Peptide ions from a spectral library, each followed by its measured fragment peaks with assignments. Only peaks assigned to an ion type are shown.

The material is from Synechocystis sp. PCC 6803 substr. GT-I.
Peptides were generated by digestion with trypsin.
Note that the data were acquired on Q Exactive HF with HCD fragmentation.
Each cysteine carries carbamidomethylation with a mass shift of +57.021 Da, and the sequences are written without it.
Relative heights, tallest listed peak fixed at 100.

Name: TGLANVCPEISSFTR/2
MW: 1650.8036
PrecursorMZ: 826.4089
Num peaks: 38
133.04 3 imm. C(cam)
159.08 7 b2
175.12 6 y1
186.09 8 int. AN
186.12 1 int. NV-CO
214.12 2 int. NV
254.15 3 b3-H2O
272.16 24 b3
285.16 5 int. ANV
299.17 5 int. LAN
315.20 3 a4
325.19 2 b4-H2O
343.20 7 b4
374.15 3 int. NVC
439.23 3 b5-H2O
440.21 24 b5-NH3
457.24 8 b5
510.27 3 y4
528.32 5 a6
538.30 3 b6-H2O
539.28 15 b6-NH3
539.75 1 y9-H2O++
548.76 5 y9++
556.31 16 b6
597.30 14 y5
699.31 4 b7-NH3
710.39 7 y6
716.34 3 b7
817.90 3 prec-NH3++
839.43 3 y7
936.48 89 y8
1078.49 2 y9-H2O
1079.48 4 y9-NH3
1096.51 100 y9
1195.58 26 y10
1292.59 1 y11-NH3
1309.62 29 y11
1380.66 11 y12
How sure: 0.99

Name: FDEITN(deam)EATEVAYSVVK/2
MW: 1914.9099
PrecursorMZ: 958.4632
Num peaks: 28
136.08 16 imm. Y
147.11 10 y1
215.14 15 int. IT
217.08 9 int. TN(deam)
235.11 15 a2
243.13 5 int. EI
245.08 20 int. DE
246.18 7 y2
263.10 70 b2
300.16 5 int. EVA
358.16 10 int. DEI
364.15 12 a3
392.15 100 b3
432.28 16 y4
477.23 12 a4
505.23 12 b4
588.27 5 b5-H2O
595.35 13 y5
666.38 25 y6
765.45 15 y7
995.54 22 y9
1066.58 44 y10
1195.62 16 y11
1292.63 7 y12-H2O
1310.65 58 y12
1393.69 9 y13-H2O
1411.70 81 y13
1524.77 9 y14
How sure: 0.99

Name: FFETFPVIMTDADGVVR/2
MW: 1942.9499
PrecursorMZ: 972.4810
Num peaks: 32
169.13 3 int. PV-CO
175.12 5 y1
197.13 5 int. PV
213.09 3 int. ET-H2O
231.10 2 int. ET
249.12 4 int. TF
267.15 21 a2
277.12 5 int. FE
295.14 22 b2
310.21 3 int. PVI
360.16 14 int. FET-H2O
378.17 5 int. FET
396.19 3 a3
424.19 8 b3
430.28 18 y4
497.24 2 a4
507.22 14 b4-H2O
525.23 8 b4
616.34 9 y6
636.83 4 y12++
644.31 4 a5
654.29 5 b5-H2O
672.30 3 b5
731.37 4 y7
832.42 10 y8
963.46 18 y9
1076.54 15 y10
1175.61 6 y11
1272.66 100 y12
1419.73 11 y13
1520.78 6 y14
1649.83 3 y15
How sure: 0.99